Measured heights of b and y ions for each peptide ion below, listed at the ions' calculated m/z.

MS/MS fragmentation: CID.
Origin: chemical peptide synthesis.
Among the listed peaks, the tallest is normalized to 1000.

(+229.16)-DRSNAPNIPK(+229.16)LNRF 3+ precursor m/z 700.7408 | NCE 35
peak 322.187 50 = y2, peak 345.197 250 = b1, peak 351.690 100 = b4++, peak 387.209 100 = b5++, peak 436.230 150 = y3, peak 492.757 850 = b7++, peak 501.298 150 = b2, peak 502.316 550 = y6++, peak 549.314 850 = y4, peak 558.858 600 = y7++
peak 588.330 350 = b3, peak 597.825 100 = b9++, peak 615.880 250 = y8++, peak 664.406 1000 = y9++, peak 756.946 250 = y11++, peak 773.410 200 = b5, peak 776.454 200 = b10++, peak 800.462 850 = y12++, peak 832.996 300 = b11++, peak 870.463 200 = b6
peak 878.513 850 = y13++, peak 890.018 200 = b12++, peak 906.572 100 = y5, peak 968.068 100 = b13++, peak 984.506 350 = b7, peak 1003.625 750 = y6, peak 1097.590 150 = b8, peak 1116.709 100 = y7, peak 1327.805 50 = y9

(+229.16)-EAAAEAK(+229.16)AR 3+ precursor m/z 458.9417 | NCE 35
peak 175.119 410 = y1, peak 246.156 70 = y2, peak 302.211 50 = y3++, peak 337.729 1000 = y4++, peak 359.213 230 = b1, peak 402.250 180 = y5++, peak 430.250 290 = b2, peak 437.769 780 = y6++, peak 473.288 80 = y7++, peak 501.287 240 = b3
peak 508.806 270 = y8++, peak 565.335 500 = b7++, peak 572.324 230 = b4, peak 600.853 1000 = b8++, peak 603.414 50 = y3, peak 674.451 50 = y4, peak 701.367 380 = b5, peak 772.404 30 = b6, peak 803.494 20 = y5

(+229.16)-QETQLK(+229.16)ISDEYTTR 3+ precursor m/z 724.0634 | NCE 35
peak 276.167 10 = y2, peak 358.229 80 = b1, peak 377.214 10 = y3, peak 487.271 140 = b2, peak 540.278 240 = y4, peak 588.319 40 = b3, peak 593.863 320 = b6++, peak 650.405 280 = b7++, peak 669.320 670 = y5, peak 693.922 110 = b8++
peak 716.378 40 = b4, peak 727.906 30 = y10++, peak 751.435 1000 = b9++, peak 784.347 50 = y6, peak 791.936 40 = y11++, peak 815.956 260 = b10++, peak 829.462 60 = b5, peak 842.459 260 = y12++, peak 871.379 120 = y7, peak 897.488 210 = b11++
peak 906.981 100 = y13++, peak 948.012 110 = b12++, peak 984.463 130 = y8, peak 998.536 210 = b13++, peak 1341.721 10 = y9

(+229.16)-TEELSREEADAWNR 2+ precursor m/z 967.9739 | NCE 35
peak 460.260 40 = b2, peak 475.241 20 = y3, peak 546.278 800 = y4, peak 589.303 50 = b3, peak 661.305 30 = y5, peak 673.826 30 = y11++, peak 695.338 60 = b10++, peak 702.387 20 = b4, peak 730.857 20 = b11++, peak 732.342 110 = y6
peak 738.347 70 = y12++, peak 789.419 20 = b5, peak 802.869 10 = y13++, peak 823.897 30 = b12++, peak 861.385 110 = y7, peak 880.918 90 = b13++, peak 945.520 140 = b6, peak 1074.563 40 = b7, peak 1146.529 10 = y9, peak 1203.605 100 = b8
peak 1274.643 40 = b9, peak 1346.645 40 = y11, peak 1389.670 1000 = b10, peak 1460.707 10 = b11, peak 1475.687 10 = y12, peak 1646.786 20 = b12, peak 1760.829 60 = b13

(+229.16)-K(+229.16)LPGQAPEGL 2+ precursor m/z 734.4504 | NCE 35
peak 318.166 10 = y3, peak 415.219 440 = y4, peak 486.256 110 = y5, peak 491.826 640 = b5++, peak 527.345 850 = b6++, peak 575.871 70 = b7++, peak 587.428 340 = b1, peak 640.392 1000 = b8++, peak 668.903 550 = b9++, peak 700.512 590 = b2
peak 768.389 380 = y8, peak 797.565 10 = b3, peak 854.586 60 = b4, peak 881.473 110 = y9, peak 982.645 390 = b5, peak 1053.682 940 = b6

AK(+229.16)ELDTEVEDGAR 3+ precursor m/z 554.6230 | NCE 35
peak 175.119 150 = y1, peak 215.155 30 = b2++, peak 246.156 50 = y2, peak 274.127 20 = y5++, peak 279.676 40 = b3++, peak 303.178 210 = y3, peak 323.661 110 = y6++, peak 336.218 180 = b4++, peak 388.183 50 = y7++, peak 393.732 280 = b5++
peak 418.204 390 = y4, peak 429.302 320 = b2, peak 438.707 520 = y8++, peak 444.255 400 = b6++, peak 496.220 220 = y9++, peak 508.777 810 = b7++, peak 547.247 510 = y5, peak 558.345 470 = b3, peak 617.283 70 = y11++, peak 622.832 200 = b9++
peak 646.315 1000 = y6, peak 671.429 430 = b4, peak 680.346 340 = b10++, peak 708.856 320 = b11++, peak 744.375 330 = b12++, peak 775.358 270 = y7, peak 786.456 420 = b5, peak 795.912 30 = y12++, peak 876.406 150 = y8, peak 887.504 50 = b6
peak 991.433 220 = y9, peak 1016.546 30 = b7

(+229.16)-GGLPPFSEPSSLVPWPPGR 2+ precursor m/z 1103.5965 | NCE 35
peak 344.213 110 = b2, peak 426.246 180 = y4, peak 457.297 440 = b3, peak 554.350 40 = b4, peak 612.325 20 = y5, peak 709.378 640 = y6, peak 798.471 90 = b6, peak 808.446 110 = y7, peak 826.925 10 = y15++, peak 875.452 1000 = y16++
peak 885.503 90 = b7, peak 921.531 50 = y8, peak 931.994 10 = y17++, peak 1008.562 40 = y9, peak 1014.546 370 = b8, peak 1192.647 760 = y11, peak 1198.631 20 = b10, peak 1285.663 40 = b11, peak 1321.690 100 = y12, peak 1398.747 140 = b12
peak 1408.722 170 = y13, peak 1497.815 450 = b13, peak 1555.790 70 = y14, peak 1594.868 10 = b14, peak 1652.843 160 = y15, peak 1749.896 800 = y16, peak 1780.947 140 = b15, peak 1862.980 20 = y17, peak 1920.001 20 = y18